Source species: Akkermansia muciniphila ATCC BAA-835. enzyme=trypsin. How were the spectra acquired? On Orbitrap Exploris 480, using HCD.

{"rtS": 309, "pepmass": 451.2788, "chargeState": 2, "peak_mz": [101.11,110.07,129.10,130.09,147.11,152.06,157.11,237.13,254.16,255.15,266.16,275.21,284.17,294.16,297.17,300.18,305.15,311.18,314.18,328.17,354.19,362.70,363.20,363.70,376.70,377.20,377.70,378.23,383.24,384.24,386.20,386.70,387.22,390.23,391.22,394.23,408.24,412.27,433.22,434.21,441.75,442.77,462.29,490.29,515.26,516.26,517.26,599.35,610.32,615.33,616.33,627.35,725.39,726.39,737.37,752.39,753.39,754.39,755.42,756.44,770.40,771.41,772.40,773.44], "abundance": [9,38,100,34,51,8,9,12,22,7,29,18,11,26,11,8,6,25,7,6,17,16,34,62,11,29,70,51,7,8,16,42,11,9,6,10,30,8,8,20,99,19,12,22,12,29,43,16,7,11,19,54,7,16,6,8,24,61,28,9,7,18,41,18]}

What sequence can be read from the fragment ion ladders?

A neutral mass of 900.543 Da follows from the precursor at m/z 451.2788 with charge 2+.

From the C-terminus, the y series, with water plus one proton (19.018) as its origin:
y1 147.11: +128.09 = K
y2 275.21: +128.10 = K
y3 412.27: +137.06 = H
What is left from the last y ion to MH+: 489.28 = an unresolved gap

b fragments, read from the N-terminus, starting with one proton (1.007):
b2 254.16: +253.15 = a gap, perhaps P + R
b3 391.22: +137.06 = H
b4 490.29: +99.07 = V
b5 627.35: +137.06 = H
Interval from the last b ion to the full peptide (MH+ less H2O): 256.19 = tentatively K + K

Together the steps give [253.15 Da]HVHKK, with each open stretch written as its mass.

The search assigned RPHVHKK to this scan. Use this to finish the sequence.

253.15 Da is RP, whose residues add up to 253.154.
Its calculated mass is 900.541 Da, and the precursor gives 900.543.

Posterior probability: 99%
Fragment matches:
ion	m/z
y1+	147.11
y2+	275.21
y3+	412.27
b2+	254.16
b3+	391.22
b4+	490.29
b5+	627.35
b5++	314.18
b6++	378.23
y1-H2O+	129.10
y1-NH3+	130.09
b2-NH3+	237.13
b5-NH3+	610.32
a4+	462.29
a5+	599.35
prec-NH3++	442.77
K immonium	101.11
H immonium	110.07